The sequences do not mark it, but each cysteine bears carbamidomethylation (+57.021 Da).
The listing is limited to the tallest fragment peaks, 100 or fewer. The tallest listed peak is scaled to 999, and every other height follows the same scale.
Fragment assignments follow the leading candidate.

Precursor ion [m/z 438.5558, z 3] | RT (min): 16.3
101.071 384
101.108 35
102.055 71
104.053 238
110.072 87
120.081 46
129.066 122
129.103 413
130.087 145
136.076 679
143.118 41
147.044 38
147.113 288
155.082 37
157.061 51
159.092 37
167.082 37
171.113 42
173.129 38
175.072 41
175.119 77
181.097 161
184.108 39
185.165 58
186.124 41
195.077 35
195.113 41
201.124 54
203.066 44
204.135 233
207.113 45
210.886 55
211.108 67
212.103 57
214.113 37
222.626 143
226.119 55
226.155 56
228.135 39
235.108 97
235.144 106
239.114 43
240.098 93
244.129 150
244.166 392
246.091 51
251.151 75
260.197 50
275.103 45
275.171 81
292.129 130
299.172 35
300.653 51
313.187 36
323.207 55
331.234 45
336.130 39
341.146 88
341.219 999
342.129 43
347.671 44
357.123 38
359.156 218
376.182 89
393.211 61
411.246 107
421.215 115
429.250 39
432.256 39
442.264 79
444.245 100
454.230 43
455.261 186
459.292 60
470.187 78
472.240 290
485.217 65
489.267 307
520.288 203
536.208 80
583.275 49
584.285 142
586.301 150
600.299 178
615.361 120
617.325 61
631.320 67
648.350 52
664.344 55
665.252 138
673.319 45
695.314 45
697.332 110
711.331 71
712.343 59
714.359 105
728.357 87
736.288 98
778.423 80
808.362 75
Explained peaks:
mz,ion
147.113,y_1 +K
244.166,y_2 +P
341.219,y_3 +P
171.113,y_3^2+
455.261,y_4 +N
228.135,y_4^2+
586.301,y_5 +M
714.359,y_6 +Q
244.129,b_2 +KD
359.156,b_3 +D
472.240,b_4 +I
600.299,b_5 +Q
300.653,b_5^2+
728.357,b_6 +Q
129.103,y_1-H2O
130.087,y_1-NH3
226.155,y_2-H2O
323.207,y_3-H2O
697.332,y_6-NH3
226.119,b_2-H2O
341.146,b_3-H2O
342.129,b_3-NH3
454.230,b_4-H2O
583.275,b_5-NH3
711.331,b_6-NH3
101.108,a_1
444.245,a_4
101.071,Imm-Q
104.053,Imm-M
Rank 1: KDDIQQMNPPK, 65%; or KDDLQQMNPPK, 35%
Neutral mass: 1312.646 Da

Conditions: Digested with trypsin. The mass spectrometer used for acquisition was Q Exactive HF.